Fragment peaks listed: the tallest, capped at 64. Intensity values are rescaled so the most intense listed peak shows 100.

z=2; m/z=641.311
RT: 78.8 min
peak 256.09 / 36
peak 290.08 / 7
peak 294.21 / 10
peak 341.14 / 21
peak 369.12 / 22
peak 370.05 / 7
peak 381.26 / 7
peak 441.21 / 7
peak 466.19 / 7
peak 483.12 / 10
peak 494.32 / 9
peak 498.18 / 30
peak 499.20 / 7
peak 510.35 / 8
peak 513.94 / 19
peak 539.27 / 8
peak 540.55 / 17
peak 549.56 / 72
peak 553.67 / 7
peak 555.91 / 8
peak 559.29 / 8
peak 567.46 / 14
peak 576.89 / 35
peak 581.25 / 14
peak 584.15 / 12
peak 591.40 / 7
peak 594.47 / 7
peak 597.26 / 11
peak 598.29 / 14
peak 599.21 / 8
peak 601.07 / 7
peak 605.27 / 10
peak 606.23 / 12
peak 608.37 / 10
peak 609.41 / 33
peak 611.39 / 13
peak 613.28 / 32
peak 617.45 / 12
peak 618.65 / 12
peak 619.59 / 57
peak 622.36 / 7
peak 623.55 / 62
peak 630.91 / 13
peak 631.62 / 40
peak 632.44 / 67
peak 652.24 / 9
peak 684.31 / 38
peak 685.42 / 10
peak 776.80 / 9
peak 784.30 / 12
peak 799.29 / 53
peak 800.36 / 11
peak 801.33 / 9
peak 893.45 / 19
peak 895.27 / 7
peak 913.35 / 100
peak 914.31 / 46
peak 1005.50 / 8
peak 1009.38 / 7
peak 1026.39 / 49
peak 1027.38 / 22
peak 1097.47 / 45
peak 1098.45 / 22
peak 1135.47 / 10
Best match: ALALNDADGFM[Oxidation]K
Assignment confidence: 99%
Chemical formula: C55H88N14O19S
Share of listed intensity explained: 63%
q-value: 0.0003
Source protein: Dihydrolipoyl dehydrogenase (HNR31_000918, A0A7W0BXL3)
Position in protein: 388-399
Protein's organism: Thermaerobacillus caldiproteolyticus
Measured neutral mass: 1280.607 Da
Residues the ladder does not order: none
Interpreted peaks:
* 913.35 = y8
* 549.56 = y10++
* 632.44 = prec-H2O++
* 799.29 = y7
* 1026.39 = y9
* 914.31 = y8 M+1
* 1097.47 = y10
* 684.31 = y6
* 256.09 = b3
* 613.28 = y5
* 498.18 = y4
* 1098.45 = y10 M+1
* 1027.38 = y9 M+1
* 369.12 = b4
* 341.14 = a4
* 513.94 = y9++
* 581.25 = b6-NH3
* 598.29 = b6
* 606.23 = y11++
* 784.30 = b8
* 800.36 = y7 M+1
* 1135.47 = b11
* 483.12 = b5
* 685.42 = y6 M+1
* 294.21 = y2
* 652.24 = b7-NH3
* 1009.38 = y9-NH3
* 895.27 = y8-H2O
* 370.05 = b4 M+1
* 466.19 = b5-NH3
* 499.20 = y4 M+1
* 441.21 = y3

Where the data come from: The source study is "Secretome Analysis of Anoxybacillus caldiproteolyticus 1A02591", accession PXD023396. Sample source (organism): Thermaerobacillus caldiproteolyticus. Protease used: trypsin. Tandem mass spectra were obtained on LTQ Orbitrap Elite by means of CID fragmentation. Expect fragment mass errors of up to 0.5 m/z.